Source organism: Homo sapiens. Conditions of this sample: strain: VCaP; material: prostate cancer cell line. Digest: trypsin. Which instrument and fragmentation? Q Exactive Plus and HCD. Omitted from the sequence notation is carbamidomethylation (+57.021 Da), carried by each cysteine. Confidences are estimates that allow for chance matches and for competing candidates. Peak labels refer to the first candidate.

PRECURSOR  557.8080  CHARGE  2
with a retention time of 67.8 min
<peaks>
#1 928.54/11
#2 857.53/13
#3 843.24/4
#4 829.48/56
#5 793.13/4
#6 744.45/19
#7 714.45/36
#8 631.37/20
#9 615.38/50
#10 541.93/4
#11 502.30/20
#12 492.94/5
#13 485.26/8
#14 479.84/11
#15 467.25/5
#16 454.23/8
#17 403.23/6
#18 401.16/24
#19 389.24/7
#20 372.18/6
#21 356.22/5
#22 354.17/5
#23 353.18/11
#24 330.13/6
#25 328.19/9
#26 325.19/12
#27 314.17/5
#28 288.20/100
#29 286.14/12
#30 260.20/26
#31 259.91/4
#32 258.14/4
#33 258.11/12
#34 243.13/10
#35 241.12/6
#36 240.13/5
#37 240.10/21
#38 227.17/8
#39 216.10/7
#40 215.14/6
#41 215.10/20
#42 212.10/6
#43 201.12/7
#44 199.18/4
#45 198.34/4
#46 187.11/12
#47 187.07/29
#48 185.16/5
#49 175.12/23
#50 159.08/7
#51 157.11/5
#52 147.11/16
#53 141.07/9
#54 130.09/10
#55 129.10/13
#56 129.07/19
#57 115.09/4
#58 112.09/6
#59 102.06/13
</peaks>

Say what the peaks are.
112.09: imm(R-NH3)
157.11: y1-H2O
159.08: a2
175.12: y1
187.07: b2
187.11: int DV-CO
215.10: int DV
258.14: a3
286.14: b3
288.20: y2
314.17: int VDV
328.19: int DVI
330.13: int DVD
401.16: b4
403.23: y3
502.30: y4
615.38: y5
714.45: y6
829.48: y7
928.54: y8

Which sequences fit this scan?
ADVDVIVDLR (confidence 99%)